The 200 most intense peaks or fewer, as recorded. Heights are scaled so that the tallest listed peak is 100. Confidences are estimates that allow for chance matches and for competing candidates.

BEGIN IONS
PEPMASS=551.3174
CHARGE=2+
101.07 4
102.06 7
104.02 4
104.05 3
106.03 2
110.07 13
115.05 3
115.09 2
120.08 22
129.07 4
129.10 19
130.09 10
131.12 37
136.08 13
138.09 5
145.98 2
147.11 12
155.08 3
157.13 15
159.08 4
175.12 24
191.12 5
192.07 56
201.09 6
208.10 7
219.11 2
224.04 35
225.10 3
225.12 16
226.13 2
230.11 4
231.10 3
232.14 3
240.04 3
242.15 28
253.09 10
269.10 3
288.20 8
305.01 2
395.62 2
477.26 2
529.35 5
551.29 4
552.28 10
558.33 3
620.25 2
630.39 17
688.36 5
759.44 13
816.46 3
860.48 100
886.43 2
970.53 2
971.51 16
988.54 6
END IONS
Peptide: IQTETQLLR - 0.99
Precursor error: +1.2 ppm
Intensity explained: 42%
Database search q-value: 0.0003
Annotated peaks: 101.07 imm(Q) | 102.06 imm(E) | 175.12 y1 | 225.12 b2-NH3 | 230.11 internal QT | 231.10 internal TE | 242.15 b2 | 288.20 y2 | 529.35 y4 | 630.39 y5 | 759.44 y6 | 860.48 y7 | 970.53 y8-H2O | 971.51 y8-NH3 | 988.54 y8

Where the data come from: The sample was prepared from Bacillus subtilis subsp. subtilis str. 168. The sample: strain: 168. The proteins underwent trypsin digestion. The measurements were made on Q Exactive.